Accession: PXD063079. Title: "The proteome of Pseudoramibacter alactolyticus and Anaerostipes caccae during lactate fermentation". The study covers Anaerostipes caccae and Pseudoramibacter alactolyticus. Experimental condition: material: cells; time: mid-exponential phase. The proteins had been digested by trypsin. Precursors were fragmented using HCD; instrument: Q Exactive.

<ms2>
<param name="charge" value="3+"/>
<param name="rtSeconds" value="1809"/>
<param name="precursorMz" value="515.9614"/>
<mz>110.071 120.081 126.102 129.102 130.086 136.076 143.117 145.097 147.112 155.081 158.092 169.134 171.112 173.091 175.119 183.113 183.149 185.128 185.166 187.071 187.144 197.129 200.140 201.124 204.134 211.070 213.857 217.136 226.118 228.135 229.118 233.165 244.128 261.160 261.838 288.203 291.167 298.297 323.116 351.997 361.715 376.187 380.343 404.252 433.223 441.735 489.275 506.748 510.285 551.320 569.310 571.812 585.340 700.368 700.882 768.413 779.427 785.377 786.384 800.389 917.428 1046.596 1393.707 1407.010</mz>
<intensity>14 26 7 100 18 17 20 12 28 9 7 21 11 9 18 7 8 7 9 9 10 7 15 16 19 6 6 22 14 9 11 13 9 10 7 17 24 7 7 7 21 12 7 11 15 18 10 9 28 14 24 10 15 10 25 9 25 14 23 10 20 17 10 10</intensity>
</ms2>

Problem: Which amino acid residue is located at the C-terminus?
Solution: It is lysine (K).

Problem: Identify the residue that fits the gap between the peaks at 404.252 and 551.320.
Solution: A gap of 147.068 fits phenylalanine (F), residue mass 147.068.

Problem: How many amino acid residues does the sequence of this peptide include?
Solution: 14 residues in total.

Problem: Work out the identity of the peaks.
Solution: 147.11 (y(1)), 204.13 (y(2)), 291.17 (y(3)), 404.25 (y(4)), 551.32 (y(5)), 779.43 (y(7)), 1046.60 (y(10)), 441.74 (b(8)++), 571.81 (b(10)++), 129.10 (y(1)-H2O), 130.09 (y(1)-NH3), 700.88 (y(13)-NH3++), 120.08 (b(2)-H2O++), 433.22 (b(8)-NH3++), 489.28 (b(9)-H2O++), 510.29 (parent-NH3+++), 376.19 (int(DIF))

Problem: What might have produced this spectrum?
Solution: KQDKPGIDIFISGK (prob. 98%)

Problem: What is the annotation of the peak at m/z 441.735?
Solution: The ion b(8)++ accounts for m/z 441.735: the first 8 residues (KQDKPGID), charge 2+.